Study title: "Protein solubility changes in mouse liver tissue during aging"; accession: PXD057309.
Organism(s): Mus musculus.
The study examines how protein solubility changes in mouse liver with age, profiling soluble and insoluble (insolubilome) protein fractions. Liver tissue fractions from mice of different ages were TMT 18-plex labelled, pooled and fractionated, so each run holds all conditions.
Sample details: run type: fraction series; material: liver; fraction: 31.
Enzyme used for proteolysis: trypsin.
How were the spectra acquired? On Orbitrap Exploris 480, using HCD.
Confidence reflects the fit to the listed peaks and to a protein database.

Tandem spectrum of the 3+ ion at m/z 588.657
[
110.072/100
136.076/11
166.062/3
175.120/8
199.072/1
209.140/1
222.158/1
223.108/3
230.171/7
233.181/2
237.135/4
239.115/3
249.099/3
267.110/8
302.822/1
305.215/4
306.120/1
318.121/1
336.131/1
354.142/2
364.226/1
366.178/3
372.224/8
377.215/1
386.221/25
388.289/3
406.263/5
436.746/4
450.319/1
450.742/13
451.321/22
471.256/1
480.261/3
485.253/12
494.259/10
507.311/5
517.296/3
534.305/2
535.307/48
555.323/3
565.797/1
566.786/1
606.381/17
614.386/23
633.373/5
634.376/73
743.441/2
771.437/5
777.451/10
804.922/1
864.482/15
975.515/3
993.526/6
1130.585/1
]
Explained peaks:
* 451.321 = y1
* 614.386 = y2
* 777.451 = y3
* 864.482 = y4
* 993.526 = y5
* 1130.585 = y6
* 565.797 = y6++
* 406.263 = b1
* 535.307 = b2
* 634.376 = b3
* 771.437 = b4
* 386.221 = b4++
* 450.742 = b5++
* 494.259 = b6++
* 975.515 = y5-H2O
* 517.296 = b2-H2O
* 377.215 = b4-H2O++
* 485.253 = b6-H2O++
* 566.786 = b7-H2O++
* 507.311 = a2
* 606.381 = a3
* 743.441 = a4
* 209.140 = int VH-CO
* 237.135 = int VH
* 239.115 = int HE-CO
* 249.099 = int HE-H2O
* 267.110 = int HE
* 336.131 = int HES-H2O
* 354.142 = int HES
* 366.178 = int EVH
* 110.072 = imm H
* 136.076 = imm Y
* 305.215 = whole tag
Hits:
* (tmtpro)-TEVHESYYK(tmtpro) (very strong)
Mods: a TMTpro tag on the N-terminus and a TMTpro tag on K9
Molecular formula: C68[13C]14H124N14[15N]4O24
Explained intensity: 88%
Bonds covered: 8 of 8
Residues the ladder does not order: none